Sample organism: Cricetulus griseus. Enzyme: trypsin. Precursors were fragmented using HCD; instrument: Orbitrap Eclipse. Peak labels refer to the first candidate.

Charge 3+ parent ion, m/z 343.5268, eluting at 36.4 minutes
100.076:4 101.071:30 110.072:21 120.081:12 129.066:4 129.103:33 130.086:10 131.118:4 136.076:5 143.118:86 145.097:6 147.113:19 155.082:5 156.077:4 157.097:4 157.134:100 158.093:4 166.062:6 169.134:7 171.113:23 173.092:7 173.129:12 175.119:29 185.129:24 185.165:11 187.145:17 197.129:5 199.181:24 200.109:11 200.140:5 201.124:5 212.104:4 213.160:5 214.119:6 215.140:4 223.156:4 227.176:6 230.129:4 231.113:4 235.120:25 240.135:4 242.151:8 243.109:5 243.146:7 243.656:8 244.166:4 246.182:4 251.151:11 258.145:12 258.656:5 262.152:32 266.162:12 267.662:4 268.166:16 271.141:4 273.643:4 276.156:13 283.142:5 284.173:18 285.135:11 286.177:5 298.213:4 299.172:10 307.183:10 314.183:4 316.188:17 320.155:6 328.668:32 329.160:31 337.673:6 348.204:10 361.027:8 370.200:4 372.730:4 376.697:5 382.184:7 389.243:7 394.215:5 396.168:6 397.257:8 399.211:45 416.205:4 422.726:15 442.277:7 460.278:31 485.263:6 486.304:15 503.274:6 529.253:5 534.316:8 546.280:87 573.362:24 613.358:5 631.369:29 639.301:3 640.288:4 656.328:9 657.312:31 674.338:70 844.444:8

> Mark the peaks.
y1 +R 175.12 | y2 +S 262.15 | y3 +H 399.21 | y3²⁺ 200.11 | y4 +F 546.28 | y4²⁺ 273.64 | y5 +Q 674.34 | y5²⁺ 337.67 | y6²⁺ +L 394.22 | y7 +G 844.44 | y7²⁺ 422.73 | b2 +AL 185.13 | b3 +G 242.15 | y1-NH3 158.09 | y3-NH3 382.18 | y4-NH3 529.25 | y5-H2O 656.33 | y5-NH3 657.31 | y5-H2O²⁺ 328.67 | y5-NH3²⁺ 329.16 | a2 157.13 | int LG-CO 143.12 | int LG 171.11 | int FH 285.14 | int GLQ 299.17 | immonium Q 101.07 | immonium H 110.07 | immonium F 120.08

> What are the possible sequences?
ALGLQFHSR
Estimated confidence: very strong, 99%
Other candidates: none close

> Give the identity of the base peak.
m/z 157.134 represents a2, namely the first 2 residues (AL), charge 1+, minus CO.

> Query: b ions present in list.
b2 and b3.

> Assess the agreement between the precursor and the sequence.
A theoretical m/z of 343.5260 puts the error at +2.2 ppm.

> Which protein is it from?
Mitochondrial import inner membrane translocase subunit TIM44 (H671_4g12113, A0A061I837), residues 378 to 386; number of other genes with the same peptide: 3.